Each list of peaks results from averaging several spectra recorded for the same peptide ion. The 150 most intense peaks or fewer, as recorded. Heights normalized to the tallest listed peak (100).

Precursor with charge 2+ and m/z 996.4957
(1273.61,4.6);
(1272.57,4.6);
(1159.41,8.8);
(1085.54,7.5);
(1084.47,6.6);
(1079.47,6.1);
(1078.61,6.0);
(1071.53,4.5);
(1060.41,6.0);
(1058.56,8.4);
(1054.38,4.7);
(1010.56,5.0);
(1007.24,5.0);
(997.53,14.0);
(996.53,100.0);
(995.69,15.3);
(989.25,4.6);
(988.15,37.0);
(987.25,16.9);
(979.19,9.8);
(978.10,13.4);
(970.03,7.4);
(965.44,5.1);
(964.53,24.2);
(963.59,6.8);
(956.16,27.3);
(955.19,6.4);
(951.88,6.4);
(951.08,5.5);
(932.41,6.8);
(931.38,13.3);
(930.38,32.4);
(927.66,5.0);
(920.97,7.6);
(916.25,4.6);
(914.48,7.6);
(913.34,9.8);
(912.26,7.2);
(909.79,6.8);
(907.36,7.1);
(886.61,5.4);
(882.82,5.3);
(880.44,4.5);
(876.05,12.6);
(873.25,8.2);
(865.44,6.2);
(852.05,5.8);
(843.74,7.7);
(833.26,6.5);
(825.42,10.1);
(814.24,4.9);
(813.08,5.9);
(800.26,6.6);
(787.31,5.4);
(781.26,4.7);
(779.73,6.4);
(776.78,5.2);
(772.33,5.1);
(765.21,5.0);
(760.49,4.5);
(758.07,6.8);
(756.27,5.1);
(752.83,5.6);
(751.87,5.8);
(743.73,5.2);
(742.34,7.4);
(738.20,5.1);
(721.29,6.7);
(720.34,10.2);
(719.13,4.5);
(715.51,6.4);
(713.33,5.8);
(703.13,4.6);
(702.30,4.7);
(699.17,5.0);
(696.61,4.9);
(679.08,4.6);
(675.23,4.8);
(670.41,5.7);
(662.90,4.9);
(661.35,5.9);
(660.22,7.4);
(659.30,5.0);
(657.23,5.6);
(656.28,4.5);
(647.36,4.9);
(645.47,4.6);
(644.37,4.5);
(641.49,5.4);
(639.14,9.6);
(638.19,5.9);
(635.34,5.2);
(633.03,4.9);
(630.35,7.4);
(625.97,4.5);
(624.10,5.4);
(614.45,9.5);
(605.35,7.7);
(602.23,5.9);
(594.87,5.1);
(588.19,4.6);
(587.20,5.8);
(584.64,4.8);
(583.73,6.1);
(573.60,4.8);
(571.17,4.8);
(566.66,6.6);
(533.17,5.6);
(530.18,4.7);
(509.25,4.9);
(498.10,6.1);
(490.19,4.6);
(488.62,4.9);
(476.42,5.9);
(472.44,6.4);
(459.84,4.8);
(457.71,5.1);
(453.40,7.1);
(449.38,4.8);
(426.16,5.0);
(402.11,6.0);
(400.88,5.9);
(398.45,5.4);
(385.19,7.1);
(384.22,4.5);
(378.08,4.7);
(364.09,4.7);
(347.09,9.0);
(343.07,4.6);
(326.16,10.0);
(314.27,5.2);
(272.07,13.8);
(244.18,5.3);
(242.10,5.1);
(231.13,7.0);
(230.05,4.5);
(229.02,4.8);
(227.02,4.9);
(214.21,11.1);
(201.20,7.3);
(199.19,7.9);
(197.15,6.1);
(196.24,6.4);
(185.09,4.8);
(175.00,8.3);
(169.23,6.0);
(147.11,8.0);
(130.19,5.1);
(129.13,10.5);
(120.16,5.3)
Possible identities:
* QITM[+15.9949]DDLTKPLDEESIK, probability 99%
PTMs: oxidation on M4
Formula: C84H142N20O33S
Calculated monoisotopic mass: 1990.9769 Da
Ions assigned: y1 = 147.11, a2 = 214.21, b2 = 242.10, b3-NH3 = 326.16, b3 = 343.07, y3 = 347.09, b4 = 490.19, y6 or b6 = 720.34, y15 2+ = 876.05, y8 = 930.38, y8 iso1 = 931.38, precursor-H2O 2+ = 987.25, y9 = 1058.56, b10 or y10 = 1159.41

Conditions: In terms of species, the sample is from Zea mays. Peptide fragmentation: HCD. MS2 resolution: low (0.5 m/z tolerance).